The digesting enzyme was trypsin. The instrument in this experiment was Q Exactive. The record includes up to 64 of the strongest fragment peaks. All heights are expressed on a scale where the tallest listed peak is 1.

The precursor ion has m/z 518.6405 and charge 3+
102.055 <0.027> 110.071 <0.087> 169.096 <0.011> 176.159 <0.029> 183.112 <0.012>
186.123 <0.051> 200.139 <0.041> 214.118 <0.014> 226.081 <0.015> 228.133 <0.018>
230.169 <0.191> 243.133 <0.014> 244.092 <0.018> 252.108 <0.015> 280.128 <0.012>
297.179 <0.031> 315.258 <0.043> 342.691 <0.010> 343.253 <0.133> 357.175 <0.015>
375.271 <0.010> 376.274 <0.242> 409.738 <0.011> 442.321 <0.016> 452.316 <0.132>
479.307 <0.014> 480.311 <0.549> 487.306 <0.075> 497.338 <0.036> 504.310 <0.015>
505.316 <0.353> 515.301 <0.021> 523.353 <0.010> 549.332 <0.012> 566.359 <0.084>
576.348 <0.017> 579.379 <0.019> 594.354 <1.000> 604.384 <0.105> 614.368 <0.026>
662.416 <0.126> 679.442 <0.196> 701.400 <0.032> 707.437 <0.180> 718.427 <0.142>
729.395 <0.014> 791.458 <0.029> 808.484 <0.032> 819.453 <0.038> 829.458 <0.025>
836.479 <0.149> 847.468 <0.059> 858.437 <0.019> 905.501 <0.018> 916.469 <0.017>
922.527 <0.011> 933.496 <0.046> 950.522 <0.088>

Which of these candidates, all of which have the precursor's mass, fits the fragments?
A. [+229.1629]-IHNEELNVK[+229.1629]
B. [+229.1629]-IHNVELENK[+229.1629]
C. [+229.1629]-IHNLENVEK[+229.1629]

C = [+229.1629]-IHNLENVEK[+229.1629]. The number of matched b and y ions is 4 for A, 4 for B and 11 for C.

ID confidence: firm
Ions assigned: 102.055 -> imm(E) | 110.071 -> imm(H) | 186.123 -> internal NV-CO | 200.139 -> internal NL-CO | 214.118 -> internal NV | 226.081 -> internal EN-H2O | 228.133 -> internal NL | 230.169 -> intact tag | 243.133 -> internal LE | 244.092 -> internal EN | 252.108 -> internal HN | 315.258 -> a_1 | 343.253 -> b_1 | 357.175 -> internal NLE | 376.274 -> y_1 | 409.738 -> b_5-H2O 2+ | 452.316 -> a_2 | 480.311 -> b_2 | 487.306 -> y_2-H2O | 505.316 -> y_2 | 566.359 -> a_3 | 576.348 -> b_3-H2O | 594.354 -> b_3 | 604.384 -> y_3 | 679.442 -> a_4 | 701.400 -> y_4-NH3 | 707.437 -> b_4 | 718.427 -> y_4 | 808.484 -> a_5 | 819.453 -> b_5-NH3 | 829.458 -> y_5-H2O | 836.479 -> b_5 | 847.468 -> y_5 | 922.527 -> a_6 | 933.496 -> b_6-NH3 | 950.522 -> b_6